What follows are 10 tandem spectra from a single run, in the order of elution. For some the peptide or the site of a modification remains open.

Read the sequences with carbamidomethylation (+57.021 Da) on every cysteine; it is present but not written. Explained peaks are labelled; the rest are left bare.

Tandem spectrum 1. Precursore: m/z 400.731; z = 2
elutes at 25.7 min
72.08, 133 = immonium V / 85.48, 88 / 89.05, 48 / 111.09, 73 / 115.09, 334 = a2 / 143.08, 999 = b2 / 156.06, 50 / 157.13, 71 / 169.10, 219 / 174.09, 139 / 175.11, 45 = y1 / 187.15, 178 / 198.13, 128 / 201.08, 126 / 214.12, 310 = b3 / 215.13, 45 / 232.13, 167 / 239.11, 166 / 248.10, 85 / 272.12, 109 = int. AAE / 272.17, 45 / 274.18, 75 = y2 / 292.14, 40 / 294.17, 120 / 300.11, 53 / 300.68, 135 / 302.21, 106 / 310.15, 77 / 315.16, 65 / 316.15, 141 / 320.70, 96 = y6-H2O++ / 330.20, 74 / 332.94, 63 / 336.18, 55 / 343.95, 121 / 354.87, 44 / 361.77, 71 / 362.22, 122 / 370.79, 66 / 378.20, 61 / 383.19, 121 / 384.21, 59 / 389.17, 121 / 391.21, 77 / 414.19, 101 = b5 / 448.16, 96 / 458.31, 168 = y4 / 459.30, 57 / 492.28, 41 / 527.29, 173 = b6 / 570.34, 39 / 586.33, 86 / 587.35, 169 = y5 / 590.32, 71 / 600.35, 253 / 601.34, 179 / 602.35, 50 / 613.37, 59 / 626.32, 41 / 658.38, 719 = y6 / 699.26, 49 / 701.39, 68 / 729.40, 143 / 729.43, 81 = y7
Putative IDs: {"AAAEALVR": 0.90}
Chemical formula: C34H61N11O11 | Share of listed intensity explained: 43% | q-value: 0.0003

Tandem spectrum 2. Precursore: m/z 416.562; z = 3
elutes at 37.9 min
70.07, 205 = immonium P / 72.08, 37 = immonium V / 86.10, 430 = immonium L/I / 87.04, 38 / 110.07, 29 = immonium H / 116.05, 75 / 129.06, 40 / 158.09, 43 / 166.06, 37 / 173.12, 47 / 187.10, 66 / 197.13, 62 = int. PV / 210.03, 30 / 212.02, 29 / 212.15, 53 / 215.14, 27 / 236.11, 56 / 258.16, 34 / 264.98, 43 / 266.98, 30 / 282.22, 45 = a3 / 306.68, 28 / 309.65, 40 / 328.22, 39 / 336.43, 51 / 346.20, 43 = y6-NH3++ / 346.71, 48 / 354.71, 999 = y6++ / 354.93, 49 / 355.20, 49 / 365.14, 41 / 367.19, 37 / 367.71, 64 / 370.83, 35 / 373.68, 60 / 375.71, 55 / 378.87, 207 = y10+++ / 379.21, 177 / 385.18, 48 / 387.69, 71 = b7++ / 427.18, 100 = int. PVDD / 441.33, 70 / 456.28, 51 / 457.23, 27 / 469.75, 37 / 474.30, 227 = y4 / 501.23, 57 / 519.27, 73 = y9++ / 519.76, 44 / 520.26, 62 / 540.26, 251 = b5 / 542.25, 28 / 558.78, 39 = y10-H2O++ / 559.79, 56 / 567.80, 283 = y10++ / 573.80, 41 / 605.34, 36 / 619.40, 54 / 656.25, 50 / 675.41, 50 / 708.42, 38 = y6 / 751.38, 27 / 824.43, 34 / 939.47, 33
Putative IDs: {"LPVDDPHTVVR": 0.85}
Chemical formula: C55H90N16O17 | Share of listed intensity explained: 59% | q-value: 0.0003

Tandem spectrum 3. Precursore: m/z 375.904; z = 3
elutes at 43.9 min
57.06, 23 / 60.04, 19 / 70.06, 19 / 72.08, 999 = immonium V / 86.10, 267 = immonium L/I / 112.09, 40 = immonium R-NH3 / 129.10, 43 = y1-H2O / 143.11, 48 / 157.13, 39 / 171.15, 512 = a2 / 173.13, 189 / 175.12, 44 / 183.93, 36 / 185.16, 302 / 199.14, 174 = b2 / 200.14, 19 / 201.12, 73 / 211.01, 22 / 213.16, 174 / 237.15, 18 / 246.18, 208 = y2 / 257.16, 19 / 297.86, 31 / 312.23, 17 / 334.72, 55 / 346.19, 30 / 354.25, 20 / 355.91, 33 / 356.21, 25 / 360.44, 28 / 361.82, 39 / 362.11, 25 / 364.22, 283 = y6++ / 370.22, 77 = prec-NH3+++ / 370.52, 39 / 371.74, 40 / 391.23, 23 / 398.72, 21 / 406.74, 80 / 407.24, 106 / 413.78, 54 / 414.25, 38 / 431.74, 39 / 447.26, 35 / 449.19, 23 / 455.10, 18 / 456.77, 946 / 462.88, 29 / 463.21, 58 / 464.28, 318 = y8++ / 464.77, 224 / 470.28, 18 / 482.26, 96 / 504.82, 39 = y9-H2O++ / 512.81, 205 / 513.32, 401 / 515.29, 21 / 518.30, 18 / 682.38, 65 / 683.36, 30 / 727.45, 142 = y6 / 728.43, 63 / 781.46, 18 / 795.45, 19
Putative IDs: {"VVTVPLRDVK": 0.65}

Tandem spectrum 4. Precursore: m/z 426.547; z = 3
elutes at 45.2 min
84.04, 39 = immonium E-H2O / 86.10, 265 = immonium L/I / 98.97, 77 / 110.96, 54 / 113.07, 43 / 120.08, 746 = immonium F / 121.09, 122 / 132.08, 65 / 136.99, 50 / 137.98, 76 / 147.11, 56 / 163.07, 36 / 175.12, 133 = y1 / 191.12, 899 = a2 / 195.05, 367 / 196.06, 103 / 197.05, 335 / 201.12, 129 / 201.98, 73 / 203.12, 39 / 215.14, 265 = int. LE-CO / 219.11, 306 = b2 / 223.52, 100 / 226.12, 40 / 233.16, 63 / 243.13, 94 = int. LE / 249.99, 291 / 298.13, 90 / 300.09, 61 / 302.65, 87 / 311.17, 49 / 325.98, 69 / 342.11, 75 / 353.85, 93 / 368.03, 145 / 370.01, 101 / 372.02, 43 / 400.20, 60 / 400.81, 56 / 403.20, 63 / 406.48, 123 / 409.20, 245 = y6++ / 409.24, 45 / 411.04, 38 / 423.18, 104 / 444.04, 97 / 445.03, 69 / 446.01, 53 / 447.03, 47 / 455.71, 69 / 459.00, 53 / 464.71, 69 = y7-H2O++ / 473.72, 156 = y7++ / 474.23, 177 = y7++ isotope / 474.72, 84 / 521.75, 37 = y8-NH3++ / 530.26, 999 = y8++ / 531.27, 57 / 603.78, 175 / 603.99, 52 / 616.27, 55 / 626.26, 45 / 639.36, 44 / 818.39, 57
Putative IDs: {"AFLEVDHYQR": 0.90}
Chemical formula: C58H84N16O17 | Share of listed intensity explained: 50% | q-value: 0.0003

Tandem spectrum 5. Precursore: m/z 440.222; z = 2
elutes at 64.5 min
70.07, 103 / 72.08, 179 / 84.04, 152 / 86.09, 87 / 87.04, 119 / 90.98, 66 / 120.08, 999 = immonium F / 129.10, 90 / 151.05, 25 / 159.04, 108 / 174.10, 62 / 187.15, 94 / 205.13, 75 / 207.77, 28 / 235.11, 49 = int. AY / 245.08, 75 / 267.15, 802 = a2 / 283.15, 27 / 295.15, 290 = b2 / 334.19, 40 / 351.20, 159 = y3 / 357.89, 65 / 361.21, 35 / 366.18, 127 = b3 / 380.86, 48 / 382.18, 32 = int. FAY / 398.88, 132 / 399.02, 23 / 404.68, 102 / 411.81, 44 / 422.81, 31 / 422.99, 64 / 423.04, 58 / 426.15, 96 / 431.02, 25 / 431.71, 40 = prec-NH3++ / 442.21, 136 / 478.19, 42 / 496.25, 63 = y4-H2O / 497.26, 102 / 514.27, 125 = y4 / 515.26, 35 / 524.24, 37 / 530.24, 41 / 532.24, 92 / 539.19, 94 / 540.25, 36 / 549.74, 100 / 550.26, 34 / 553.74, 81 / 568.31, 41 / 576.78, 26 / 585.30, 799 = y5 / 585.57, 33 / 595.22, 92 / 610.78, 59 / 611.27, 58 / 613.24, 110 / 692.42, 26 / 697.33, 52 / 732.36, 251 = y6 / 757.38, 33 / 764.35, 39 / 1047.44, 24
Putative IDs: {"FFAYFGK": 0.90}
Chemical formula: C47H58N8O9 | Share of listed intensity explained: 52% | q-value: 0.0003

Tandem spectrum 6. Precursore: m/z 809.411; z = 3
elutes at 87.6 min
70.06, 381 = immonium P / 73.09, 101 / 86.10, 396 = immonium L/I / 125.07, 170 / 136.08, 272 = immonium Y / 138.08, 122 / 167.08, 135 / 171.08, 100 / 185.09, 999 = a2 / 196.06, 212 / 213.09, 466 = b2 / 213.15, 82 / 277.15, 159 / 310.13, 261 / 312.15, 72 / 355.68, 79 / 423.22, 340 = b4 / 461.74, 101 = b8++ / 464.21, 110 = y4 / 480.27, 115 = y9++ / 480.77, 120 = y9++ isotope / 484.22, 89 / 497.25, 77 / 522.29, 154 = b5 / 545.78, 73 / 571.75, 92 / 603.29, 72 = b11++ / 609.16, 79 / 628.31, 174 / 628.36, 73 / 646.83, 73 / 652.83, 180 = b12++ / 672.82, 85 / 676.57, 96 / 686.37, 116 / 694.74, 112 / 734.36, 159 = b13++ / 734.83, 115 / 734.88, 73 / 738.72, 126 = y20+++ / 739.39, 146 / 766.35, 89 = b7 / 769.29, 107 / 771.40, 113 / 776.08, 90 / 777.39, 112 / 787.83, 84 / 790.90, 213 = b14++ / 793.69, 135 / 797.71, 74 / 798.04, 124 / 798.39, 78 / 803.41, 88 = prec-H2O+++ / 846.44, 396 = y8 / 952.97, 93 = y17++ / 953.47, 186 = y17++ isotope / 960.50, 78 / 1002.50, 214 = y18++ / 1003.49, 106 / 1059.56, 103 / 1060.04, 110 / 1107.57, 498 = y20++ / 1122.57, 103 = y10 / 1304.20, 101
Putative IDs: {"DPPLVEDRPDAVYLPAITEGMK": 0.90}
Chemical formula: C108H172N26O35S | Share of listed intensity explained: 57% | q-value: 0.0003

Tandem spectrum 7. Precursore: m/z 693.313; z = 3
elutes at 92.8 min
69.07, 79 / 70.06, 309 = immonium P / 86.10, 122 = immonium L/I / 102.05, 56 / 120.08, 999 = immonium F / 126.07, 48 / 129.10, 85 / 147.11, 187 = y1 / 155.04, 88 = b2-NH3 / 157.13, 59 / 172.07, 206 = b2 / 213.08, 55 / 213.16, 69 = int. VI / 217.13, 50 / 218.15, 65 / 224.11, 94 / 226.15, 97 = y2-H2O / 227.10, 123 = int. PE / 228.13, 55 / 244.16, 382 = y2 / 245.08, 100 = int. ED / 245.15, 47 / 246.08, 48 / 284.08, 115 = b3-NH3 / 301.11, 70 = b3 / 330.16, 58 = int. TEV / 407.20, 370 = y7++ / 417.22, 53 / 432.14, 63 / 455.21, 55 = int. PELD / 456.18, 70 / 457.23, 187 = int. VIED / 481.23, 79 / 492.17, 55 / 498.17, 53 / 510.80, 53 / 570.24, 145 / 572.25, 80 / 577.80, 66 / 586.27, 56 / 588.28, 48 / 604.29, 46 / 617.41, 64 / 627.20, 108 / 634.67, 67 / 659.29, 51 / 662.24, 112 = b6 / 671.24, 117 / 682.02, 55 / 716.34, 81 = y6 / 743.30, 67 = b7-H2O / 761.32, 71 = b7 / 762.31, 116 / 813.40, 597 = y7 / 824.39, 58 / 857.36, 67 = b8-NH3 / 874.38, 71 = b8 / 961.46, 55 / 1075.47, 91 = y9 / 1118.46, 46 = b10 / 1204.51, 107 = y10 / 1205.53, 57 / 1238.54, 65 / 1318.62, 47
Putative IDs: {"GNEMTEVIEDFPELDDPK": 0.99}
Chemical formula: C89H136N20O35S | Share of listed intensity explained: 66% | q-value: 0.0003

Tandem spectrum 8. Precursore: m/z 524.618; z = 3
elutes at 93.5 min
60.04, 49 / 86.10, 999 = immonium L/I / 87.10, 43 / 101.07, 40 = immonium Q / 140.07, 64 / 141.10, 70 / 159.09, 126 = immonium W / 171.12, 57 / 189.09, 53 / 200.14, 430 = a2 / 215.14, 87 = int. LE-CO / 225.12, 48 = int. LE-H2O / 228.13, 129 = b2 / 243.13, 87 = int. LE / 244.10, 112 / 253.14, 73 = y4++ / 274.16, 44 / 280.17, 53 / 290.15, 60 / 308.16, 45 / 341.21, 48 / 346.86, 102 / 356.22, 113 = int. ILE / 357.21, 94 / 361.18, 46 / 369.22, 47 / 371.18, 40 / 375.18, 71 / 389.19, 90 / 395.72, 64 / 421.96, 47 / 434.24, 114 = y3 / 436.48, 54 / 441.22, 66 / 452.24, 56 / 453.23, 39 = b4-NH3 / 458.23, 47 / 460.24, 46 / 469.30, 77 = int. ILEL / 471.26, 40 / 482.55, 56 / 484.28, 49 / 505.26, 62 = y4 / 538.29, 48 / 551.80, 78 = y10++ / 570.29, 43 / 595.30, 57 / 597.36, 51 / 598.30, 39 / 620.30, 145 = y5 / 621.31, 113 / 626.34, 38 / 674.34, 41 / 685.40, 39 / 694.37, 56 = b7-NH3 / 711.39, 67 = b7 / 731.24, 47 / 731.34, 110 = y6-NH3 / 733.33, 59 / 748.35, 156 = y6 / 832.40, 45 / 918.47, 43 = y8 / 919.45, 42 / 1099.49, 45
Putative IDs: {"NILELAGIQDAWTK": 0.99}
Chemical formula: C71H114N18O22 | Share of listed intensity explained: 56% | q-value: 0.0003

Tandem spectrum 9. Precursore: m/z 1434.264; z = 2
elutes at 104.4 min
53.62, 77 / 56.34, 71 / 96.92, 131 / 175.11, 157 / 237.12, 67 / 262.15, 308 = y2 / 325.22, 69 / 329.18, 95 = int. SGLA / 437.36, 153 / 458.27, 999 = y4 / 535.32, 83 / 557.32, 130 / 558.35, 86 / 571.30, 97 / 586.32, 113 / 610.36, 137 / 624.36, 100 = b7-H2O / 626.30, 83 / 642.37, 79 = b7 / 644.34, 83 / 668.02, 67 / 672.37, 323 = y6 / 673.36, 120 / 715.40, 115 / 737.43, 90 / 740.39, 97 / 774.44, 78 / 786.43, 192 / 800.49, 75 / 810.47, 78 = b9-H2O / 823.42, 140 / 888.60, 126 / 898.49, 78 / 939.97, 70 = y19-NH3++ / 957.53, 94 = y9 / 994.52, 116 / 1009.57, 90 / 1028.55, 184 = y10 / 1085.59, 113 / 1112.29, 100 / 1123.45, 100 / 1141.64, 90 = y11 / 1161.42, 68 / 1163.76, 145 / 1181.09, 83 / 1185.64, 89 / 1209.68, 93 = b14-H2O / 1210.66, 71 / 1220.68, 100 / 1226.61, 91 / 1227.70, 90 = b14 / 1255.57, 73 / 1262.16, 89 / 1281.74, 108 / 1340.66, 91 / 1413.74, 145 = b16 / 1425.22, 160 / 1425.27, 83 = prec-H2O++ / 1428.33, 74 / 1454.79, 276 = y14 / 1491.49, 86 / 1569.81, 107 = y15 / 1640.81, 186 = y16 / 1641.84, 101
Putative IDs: {"LASVGITSVSGLAAADPSEIAATIDVPVSR": 0.90}
Chemical formula: C124H211N33O44 | Share of listed intensity explained: 42% | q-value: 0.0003

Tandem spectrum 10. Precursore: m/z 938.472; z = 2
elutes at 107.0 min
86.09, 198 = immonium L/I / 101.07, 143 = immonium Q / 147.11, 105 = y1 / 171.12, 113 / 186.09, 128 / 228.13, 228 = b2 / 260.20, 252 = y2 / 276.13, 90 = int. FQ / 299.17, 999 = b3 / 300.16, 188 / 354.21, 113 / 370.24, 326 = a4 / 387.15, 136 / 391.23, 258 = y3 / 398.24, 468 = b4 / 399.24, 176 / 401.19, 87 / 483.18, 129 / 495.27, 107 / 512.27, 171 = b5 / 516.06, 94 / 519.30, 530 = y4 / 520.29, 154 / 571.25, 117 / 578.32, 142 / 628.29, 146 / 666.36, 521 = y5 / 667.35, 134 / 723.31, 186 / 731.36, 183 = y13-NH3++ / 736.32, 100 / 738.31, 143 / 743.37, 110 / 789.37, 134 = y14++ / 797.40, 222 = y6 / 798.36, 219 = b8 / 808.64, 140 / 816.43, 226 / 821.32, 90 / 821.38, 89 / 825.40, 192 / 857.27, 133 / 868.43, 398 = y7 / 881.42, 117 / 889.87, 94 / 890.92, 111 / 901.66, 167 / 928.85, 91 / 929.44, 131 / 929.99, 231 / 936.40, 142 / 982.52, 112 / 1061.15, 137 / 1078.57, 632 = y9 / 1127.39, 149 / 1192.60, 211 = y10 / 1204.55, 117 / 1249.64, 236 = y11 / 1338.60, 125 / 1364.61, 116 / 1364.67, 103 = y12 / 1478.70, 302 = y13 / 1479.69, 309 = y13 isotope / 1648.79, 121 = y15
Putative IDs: {"LNAVNDGNPLAMFQMLK": 0.99}
Chemical formula: C82H134N22O24S2 | Share of listed intensity explained: 59% | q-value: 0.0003

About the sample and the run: Sample: Haloferax mediterranei ATCC 33500. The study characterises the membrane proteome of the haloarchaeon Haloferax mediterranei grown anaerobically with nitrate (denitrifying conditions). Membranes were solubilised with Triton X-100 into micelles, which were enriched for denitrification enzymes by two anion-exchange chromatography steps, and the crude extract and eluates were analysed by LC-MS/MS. Sample conditions: strain: R-4 (ATCC 33500); material: membrane fraction (detergent micelles); genotype: wild type; treatment: anaerobic with 50 mM nitrate (denitrifying); time: 6 days anaerobic incubation; medium: 20% salt water with 0.5% yeast extract; extract: Triton X-100 solubilised membrane proteins; method: reversed-phase peptide LC, positive ESI QTOF, Auto MS/MS. Digestion: trypsin. The spectra were recorded with CID fragmentation.